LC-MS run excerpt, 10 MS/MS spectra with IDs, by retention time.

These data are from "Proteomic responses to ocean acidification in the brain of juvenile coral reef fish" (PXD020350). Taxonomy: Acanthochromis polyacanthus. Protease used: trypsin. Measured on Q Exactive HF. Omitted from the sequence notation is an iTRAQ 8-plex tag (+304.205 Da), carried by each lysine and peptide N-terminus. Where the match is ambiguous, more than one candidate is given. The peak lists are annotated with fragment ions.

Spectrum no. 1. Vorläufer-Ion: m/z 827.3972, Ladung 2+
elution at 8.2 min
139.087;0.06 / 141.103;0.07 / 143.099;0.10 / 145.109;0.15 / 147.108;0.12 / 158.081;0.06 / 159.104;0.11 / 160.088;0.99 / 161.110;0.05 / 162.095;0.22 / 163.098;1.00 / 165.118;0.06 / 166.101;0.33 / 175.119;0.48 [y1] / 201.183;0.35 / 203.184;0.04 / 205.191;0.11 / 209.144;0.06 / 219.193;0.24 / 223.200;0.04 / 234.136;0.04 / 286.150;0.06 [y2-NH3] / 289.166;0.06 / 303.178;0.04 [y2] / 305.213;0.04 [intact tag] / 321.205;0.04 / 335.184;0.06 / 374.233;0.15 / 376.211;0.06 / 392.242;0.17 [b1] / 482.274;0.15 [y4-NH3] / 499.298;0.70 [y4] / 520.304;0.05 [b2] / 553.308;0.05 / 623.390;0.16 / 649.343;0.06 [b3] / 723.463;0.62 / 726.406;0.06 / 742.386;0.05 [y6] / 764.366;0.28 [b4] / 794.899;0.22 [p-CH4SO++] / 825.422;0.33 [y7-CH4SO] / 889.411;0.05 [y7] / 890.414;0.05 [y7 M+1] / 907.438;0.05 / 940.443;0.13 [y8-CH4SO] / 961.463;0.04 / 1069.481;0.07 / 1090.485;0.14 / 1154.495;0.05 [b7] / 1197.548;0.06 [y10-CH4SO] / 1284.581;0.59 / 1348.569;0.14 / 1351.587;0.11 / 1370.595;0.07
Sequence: SQEDM(ox)NEPVQR via the M+1 peak (99%)
Formula: C59[13C]7H109N20[15N]O26S
Bond coverage: 8 of 10
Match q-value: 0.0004
Residues whose order the peaks leave open: N6-E7, P8-V9

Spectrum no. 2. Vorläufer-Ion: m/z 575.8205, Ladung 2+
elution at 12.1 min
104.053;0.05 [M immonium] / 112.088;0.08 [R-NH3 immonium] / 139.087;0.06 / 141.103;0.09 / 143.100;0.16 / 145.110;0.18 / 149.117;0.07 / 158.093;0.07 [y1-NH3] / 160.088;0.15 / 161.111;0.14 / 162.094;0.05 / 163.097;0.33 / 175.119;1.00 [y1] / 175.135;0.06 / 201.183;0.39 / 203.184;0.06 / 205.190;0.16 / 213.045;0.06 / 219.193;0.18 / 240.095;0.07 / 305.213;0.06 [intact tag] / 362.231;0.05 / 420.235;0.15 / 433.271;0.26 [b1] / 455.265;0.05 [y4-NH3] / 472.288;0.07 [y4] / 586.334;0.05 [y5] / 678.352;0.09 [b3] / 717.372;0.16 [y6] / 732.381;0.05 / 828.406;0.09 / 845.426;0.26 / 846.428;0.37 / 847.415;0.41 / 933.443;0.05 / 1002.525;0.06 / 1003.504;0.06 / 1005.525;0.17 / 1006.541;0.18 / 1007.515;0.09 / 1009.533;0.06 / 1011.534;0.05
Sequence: QMNPSIR via the M+1 peak (98%)
Formula: C41[13C]7H84N15[15N]O14S
Bond coverage: 4 of 6
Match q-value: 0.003
Residues whose order the peaks leave open: P4-I6

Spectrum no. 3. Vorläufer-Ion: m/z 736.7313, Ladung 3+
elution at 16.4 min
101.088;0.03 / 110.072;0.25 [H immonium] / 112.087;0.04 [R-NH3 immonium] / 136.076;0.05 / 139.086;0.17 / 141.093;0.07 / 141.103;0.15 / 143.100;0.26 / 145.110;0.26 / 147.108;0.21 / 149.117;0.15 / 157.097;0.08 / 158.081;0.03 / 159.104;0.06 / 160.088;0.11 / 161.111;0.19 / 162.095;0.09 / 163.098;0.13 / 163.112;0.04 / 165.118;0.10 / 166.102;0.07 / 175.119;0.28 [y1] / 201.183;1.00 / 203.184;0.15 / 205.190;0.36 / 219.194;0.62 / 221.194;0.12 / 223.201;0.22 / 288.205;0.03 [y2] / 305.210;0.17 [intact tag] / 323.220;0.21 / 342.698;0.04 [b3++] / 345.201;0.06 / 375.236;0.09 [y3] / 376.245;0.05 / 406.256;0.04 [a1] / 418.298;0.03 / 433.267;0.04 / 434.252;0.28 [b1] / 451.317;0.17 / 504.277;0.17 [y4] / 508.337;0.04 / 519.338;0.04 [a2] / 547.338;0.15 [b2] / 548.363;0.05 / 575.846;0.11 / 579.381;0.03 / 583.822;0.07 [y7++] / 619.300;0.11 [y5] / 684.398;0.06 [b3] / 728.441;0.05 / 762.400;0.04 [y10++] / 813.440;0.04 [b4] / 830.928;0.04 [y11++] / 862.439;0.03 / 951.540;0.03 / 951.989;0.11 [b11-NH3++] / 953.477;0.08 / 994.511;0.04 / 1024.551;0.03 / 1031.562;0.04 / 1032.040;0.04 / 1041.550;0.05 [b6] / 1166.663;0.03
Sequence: EIHELDKDDESLR via the M+1 peak (99%)
Formula: C80[13C]14H155N25[15N]2O33
Bond coverage: 10 of 12
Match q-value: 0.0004
Residues whose order the peaks leave open: L5-D6, K7-D8

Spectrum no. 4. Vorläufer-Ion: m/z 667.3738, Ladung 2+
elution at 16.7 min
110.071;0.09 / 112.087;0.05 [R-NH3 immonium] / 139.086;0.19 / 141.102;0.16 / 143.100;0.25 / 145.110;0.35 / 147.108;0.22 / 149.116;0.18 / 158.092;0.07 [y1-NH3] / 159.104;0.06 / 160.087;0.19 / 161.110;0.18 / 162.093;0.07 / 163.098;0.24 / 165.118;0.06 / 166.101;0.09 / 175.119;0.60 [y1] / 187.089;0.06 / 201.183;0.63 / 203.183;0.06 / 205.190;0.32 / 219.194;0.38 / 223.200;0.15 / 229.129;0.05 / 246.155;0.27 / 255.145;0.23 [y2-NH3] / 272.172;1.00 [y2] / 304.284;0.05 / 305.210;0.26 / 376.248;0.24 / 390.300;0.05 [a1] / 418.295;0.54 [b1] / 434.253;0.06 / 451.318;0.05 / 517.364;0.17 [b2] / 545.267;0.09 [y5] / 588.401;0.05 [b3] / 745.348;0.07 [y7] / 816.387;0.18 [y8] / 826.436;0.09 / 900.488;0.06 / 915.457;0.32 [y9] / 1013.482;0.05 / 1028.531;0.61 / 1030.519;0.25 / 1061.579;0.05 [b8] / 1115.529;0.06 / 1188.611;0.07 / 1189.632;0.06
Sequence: LVAAEGSEPR via the M+1 peak (99%)
Formula: C50[13C]7H97N16[15N]O19
Bond coverage: 6 of 9
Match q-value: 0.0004
Residues whose order the peaks leave open: A4-E5, G6-E8

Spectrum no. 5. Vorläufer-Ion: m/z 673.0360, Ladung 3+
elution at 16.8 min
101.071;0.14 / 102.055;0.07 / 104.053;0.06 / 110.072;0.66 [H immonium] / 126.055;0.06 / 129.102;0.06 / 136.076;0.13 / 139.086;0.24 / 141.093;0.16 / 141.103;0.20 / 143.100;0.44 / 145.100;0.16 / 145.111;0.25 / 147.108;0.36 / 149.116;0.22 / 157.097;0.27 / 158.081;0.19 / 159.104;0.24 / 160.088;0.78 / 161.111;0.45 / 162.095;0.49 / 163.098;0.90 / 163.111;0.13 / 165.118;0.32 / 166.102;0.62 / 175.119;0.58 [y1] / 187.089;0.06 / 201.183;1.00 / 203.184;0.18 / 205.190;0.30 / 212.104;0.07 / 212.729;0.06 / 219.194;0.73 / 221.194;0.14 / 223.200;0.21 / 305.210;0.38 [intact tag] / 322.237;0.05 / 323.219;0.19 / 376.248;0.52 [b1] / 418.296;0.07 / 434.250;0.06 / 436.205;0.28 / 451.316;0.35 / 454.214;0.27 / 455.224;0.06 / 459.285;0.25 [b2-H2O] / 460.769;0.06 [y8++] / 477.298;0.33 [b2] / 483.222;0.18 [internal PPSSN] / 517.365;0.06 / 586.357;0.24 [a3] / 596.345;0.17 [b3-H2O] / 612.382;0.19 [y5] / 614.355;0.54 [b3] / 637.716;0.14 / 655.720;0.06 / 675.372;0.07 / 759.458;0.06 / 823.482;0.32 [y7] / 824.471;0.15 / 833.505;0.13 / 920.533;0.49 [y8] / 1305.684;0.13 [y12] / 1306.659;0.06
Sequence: ATHPPSSNPPNPLLNR via the M+1 peak (98%)
Formula: C81[13C]7H142N27[15N]O26
Bond coverage: 8 of 15
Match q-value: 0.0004
Residues whose order the peaks leave open: P5-N8, P10-N11, P12-N15

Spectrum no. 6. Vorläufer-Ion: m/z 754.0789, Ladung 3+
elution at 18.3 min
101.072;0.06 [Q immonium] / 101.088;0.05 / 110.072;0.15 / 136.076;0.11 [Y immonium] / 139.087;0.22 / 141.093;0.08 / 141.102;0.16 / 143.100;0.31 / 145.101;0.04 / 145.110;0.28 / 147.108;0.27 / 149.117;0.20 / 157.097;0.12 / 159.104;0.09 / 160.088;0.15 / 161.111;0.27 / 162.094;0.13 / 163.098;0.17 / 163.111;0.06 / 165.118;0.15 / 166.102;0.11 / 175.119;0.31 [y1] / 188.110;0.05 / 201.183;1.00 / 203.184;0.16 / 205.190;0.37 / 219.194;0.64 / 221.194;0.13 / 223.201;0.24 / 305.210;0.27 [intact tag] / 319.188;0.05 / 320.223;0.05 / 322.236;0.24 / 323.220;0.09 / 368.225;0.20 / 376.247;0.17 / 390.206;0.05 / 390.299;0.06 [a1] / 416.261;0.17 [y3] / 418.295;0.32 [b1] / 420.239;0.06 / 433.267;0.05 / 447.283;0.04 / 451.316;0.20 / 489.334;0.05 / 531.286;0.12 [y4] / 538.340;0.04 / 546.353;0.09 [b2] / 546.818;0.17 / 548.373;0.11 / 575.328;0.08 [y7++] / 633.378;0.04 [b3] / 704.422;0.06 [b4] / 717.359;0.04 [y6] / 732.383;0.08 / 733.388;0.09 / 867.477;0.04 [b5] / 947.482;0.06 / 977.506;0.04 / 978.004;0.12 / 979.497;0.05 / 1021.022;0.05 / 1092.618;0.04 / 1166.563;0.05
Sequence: LQSAYAGDKADDIQR via the M+1 peak (99%)
Formula: C83[13C]14H159N27[15N]2O32
Bond coverage: 10 of 14
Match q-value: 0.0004
Residues whose order the peaks leave open: A6-D8, A10-D11, I13-Q14

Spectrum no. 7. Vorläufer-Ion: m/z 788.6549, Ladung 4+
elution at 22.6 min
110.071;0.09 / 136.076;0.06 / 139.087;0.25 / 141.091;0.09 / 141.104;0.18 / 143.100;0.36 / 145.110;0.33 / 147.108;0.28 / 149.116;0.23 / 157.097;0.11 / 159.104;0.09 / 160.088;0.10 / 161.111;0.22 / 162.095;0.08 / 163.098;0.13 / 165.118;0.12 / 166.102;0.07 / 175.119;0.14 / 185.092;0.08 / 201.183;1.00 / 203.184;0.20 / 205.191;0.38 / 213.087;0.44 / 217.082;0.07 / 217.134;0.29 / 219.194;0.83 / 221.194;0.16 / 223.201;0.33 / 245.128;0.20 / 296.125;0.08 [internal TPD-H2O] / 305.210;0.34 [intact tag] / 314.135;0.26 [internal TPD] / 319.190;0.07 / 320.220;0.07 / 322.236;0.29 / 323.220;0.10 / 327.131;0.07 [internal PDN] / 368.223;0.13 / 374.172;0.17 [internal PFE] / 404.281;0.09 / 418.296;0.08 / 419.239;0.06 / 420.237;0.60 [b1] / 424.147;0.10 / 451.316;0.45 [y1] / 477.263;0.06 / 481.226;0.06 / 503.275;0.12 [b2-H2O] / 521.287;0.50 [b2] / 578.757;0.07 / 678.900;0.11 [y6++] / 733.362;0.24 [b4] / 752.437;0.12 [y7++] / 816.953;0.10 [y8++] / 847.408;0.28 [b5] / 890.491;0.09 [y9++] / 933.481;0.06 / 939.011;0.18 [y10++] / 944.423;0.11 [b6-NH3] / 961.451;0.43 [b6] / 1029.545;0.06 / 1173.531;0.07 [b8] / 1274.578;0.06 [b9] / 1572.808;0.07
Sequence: DTPDNNPDTPFEFTEENKK via the M+1 peak (99%)
Formula: C117[13C]21H212N33[15N]3O47
Bond coverage: 12 of 18
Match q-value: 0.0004
Residues whose order the peaks leave open: P3-D4, P7-D8, T14-K18

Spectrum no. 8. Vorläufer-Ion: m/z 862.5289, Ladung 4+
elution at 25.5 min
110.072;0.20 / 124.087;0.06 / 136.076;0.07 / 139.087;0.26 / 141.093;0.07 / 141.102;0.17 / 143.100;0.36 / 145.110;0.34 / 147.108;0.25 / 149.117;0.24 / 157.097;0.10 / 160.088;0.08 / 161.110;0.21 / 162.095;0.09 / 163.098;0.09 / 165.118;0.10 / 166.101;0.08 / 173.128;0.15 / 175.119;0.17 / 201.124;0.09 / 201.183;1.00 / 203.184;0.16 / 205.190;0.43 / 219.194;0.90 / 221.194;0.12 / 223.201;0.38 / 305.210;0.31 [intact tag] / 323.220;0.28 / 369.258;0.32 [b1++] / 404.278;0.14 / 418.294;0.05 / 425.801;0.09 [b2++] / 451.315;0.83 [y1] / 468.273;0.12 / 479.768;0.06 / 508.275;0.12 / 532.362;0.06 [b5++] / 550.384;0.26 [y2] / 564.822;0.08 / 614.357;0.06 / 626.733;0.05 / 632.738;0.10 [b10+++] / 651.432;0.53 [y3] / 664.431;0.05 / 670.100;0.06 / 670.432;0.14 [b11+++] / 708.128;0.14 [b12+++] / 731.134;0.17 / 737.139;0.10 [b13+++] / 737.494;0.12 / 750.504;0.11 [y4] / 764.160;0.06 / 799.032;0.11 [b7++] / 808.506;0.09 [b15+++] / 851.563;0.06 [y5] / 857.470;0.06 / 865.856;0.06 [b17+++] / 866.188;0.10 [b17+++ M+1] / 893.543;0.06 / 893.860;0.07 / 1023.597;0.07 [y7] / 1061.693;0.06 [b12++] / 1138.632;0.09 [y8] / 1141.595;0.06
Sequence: KIGGVTKPTTIISVDGDTVTVK via the M+1 peak (99%)
Formula: C126[13C]28H269N37[15N]4O45
Bond coverage: 15 of 21
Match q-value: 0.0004
Residues whose order the peaks leave open: G3-V5, T6-K7, P8-T10, G16-D17

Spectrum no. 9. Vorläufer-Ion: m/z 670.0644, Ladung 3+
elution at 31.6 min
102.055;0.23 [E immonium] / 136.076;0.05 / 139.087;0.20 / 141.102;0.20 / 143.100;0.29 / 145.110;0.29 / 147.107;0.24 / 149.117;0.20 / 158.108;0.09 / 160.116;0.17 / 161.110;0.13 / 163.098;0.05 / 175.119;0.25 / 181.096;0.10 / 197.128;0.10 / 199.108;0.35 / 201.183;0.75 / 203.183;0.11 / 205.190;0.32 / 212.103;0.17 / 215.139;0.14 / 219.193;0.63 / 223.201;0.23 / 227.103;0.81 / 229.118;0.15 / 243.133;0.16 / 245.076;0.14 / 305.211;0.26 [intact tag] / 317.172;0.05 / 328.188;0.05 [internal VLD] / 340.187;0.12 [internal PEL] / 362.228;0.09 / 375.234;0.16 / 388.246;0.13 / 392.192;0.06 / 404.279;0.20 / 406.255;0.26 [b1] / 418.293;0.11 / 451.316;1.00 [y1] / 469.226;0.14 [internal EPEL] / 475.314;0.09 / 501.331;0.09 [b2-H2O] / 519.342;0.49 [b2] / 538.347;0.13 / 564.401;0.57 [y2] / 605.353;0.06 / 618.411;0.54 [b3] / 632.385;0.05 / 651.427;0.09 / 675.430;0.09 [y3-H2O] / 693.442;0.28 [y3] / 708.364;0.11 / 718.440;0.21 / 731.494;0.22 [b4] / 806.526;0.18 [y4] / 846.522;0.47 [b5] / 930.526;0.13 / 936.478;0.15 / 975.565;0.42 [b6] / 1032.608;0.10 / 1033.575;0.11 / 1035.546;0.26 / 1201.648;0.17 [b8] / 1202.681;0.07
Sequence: TIVLDEPELEIK via the M+1 peak (99%)
Formula: C77[13C]14H155N19[15N]2O28
Bond coverage: 10 of 11
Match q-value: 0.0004
Residues whose order the peaks leave open: P7-E8

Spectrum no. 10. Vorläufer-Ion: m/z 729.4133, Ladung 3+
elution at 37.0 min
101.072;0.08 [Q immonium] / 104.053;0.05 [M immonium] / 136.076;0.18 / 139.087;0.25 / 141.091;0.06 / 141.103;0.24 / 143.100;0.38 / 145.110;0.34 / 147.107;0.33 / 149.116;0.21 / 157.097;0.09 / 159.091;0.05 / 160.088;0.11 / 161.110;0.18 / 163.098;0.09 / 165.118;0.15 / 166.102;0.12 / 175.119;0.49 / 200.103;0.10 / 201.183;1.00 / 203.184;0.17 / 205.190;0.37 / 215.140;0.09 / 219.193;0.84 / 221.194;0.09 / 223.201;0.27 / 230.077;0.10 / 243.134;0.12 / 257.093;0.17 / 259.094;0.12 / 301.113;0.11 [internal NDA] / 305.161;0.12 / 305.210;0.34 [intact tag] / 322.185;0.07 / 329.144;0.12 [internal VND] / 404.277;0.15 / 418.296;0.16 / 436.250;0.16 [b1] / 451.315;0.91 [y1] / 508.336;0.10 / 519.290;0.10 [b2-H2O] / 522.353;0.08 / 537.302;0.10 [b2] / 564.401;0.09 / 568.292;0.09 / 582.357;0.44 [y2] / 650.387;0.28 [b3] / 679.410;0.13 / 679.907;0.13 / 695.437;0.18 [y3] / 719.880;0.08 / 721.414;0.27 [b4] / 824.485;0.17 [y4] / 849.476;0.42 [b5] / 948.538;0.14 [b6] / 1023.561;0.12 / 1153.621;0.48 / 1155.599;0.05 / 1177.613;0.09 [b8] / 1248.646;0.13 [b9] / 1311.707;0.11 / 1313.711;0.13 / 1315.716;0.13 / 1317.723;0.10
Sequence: MTLAQVNDAIELMK via the M+1 peak (99%)
Formula: C81[13C]14H165N23[15N]2O28S2
Bond coverage: 12 of 13
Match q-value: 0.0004
Residues whose order the peaks leave open: N7-D8